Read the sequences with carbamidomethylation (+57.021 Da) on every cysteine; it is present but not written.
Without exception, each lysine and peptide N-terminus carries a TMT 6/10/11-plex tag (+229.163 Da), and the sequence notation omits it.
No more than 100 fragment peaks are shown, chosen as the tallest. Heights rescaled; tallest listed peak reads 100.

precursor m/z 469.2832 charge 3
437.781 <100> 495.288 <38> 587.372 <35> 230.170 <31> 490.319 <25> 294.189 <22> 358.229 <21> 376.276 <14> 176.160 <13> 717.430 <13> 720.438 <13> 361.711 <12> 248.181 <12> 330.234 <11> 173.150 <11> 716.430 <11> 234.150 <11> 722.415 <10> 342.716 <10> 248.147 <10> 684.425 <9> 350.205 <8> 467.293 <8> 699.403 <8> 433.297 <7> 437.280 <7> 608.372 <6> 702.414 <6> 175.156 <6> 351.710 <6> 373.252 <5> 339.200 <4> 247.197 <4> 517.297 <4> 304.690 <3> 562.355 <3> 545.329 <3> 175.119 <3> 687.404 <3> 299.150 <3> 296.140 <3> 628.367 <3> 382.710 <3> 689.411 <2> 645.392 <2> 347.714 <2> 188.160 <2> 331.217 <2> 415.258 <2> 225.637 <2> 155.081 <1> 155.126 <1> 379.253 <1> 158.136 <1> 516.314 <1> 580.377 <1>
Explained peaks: 376.276 y1 +K, 433.297 y2 +G, 490.319 y3 +G, 587.372 y4 +P, 294.189 y4(2+), 684.425 y5 +P, 342.716 y5(2+), 358.229 b1 +Q, 495.288 b2 +H, 248.147 b2(2+), 608.372 b3 +L, 304.690 b3(2+), 722.415 b4 +N, 361.711 b4(2+), 330.234 a1, 467.293 a2, 580.377 a3, 155.081 PG internal, 230.170 cleaved tag
Proposed sequence: QHLNPPGGK - very strong, 99%
Calculated monoisotopic mass: 1404.8243 Da | Mass error: +2.4 ppm | Bonds covered: 8 of 8 | Precursor neutral mass: 1404.828 Da | Residues whose order the peaks leave open: none

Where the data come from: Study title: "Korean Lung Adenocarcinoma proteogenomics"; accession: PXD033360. Sample: Homo sapiens. Recorded for this sample: material: lung tissue; clinical group: never-smoker lung adenocarcinoma without EGFR or ALK alteration; extract: tryptic peptides, high-pH reversed-phase fraction, global proteome; fraction: 1. Digestion was done with trypsin. Acquisition details: instrument Q Exactive, fragmentation HCD.